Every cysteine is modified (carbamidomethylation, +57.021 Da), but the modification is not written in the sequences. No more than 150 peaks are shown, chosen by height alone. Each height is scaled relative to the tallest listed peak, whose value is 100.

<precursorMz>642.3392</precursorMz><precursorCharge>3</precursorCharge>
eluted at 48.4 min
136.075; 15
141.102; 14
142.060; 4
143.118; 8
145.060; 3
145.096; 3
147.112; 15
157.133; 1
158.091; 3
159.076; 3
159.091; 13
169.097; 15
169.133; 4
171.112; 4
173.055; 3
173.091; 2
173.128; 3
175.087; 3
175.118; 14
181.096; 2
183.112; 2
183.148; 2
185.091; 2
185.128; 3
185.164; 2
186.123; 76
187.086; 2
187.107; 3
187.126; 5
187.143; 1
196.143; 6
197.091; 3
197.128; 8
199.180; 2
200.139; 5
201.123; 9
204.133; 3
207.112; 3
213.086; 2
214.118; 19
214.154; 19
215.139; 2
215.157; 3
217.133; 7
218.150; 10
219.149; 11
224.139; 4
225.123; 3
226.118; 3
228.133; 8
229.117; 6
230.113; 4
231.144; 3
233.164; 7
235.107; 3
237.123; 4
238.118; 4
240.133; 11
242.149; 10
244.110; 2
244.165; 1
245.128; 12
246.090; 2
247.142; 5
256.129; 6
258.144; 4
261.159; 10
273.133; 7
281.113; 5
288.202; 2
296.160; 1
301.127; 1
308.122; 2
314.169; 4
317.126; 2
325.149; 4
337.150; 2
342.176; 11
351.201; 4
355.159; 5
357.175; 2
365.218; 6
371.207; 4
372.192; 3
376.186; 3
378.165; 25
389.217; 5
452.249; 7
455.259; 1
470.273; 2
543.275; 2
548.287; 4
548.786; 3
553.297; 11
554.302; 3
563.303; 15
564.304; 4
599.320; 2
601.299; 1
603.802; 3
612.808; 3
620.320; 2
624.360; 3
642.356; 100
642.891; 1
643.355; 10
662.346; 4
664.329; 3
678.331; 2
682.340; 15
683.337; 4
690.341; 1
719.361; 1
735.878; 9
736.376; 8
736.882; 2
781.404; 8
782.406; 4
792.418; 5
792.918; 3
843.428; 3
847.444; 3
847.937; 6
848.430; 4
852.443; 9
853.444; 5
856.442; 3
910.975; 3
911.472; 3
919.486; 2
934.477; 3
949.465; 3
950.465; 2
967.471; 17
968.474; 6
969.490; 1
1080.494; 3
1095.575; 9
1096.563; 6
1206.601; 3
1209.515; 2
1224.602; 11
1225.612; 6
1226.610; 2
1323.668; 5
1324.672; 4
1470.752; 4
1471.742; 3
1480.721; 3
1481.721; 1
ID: NVQIFVEKDAVETSFAK, probability 0.99
Modifications: none
Theoretical neutral mass: 1923.9942 Da
Error: +0.8 ppm
Bonds covered: 15 of 16
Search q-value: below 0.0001
Species: Phaeodactylum tricornutum
Neutral mass: 1923.996 Da
Order not shown by the fragments: N1-V2
Ions assigned:
- internal-AV-CO, 143.12
- y1, 147.11
- internal-AV, 171.11
- y3^2, 183.11
- a2, 186.12
- a2 M+1, 187.13
- b2-NH3, 197.09
- y2-H2O, 200.14
- y2-NH3, 201.12
- internal-SF-CO, 207.11
- b2, 214.12
- internal-QI-CO, 214.15
- internal-QI-CO M+1, 215.16
- y2, 218.15
- internal-FV-CO, 219.15
- internal-VQ, 228.13
- internal-VE, 229.12
- internal-IF-CO, 233.16
- internal-SF, 235.11
- internal-EK-H2O, 240.13
- internal-QI, 242.15
- internal-FV, 247.14
- internal-EK, 258.14
- internal-IF, 261.16
- b3-NH3, 325.15
- b3, 342.18
- y3, 365.22
- internal-FVE, 376.19
- internal-QIF, 389.22
- y4, 452.25
- b4, 455.26
- y10^2, 548.29
- y10^2 M+1, 548.79
- y5, 553.30
- y5 M+1, 554.30
- y11-H2O^2, 603.80
- y11^2, 612.81
- y12^2, 662.35
- y6-H2O, 664.33
- y6, 682.34
- y6 M+1, 683.34
- y13^2, 735.88
- y13^2 M+1, 736.38
- y13^2 M+2, 736.88
- y7, 781.40
- y7 M+1, 782.41
- y14^2, 792.42
- y14^2 M+1, 792.92
- y15-H2O^2, 847.44
- y15-NH3^2, 847.94
- y8, 852.44
- y8 M+1, 853.44
- y15^2, 856.44
- y9-H2O, 949.47
- y9-H2O M+1, 950.47
- y9, 967.47
- y9 M+1, 968.47
- y10, 1095.58
- y11-H2O, 1206.60
- y11, 1224.60
- y11 M+1, 1225.61
- y11 M+2, 1226.61
- y12, 1323.67
- y12 M+1, 1324.67
- y13, 1470.75

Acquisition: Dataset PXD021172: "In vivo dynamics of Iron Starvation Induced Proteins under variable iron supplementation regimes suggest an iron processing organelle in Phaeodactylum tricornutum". Source organism: Phaeodactylum tricornutum. The sample: material: cells. The proteins were cleaved with trypsin. Acquired on Q Exactive Plus.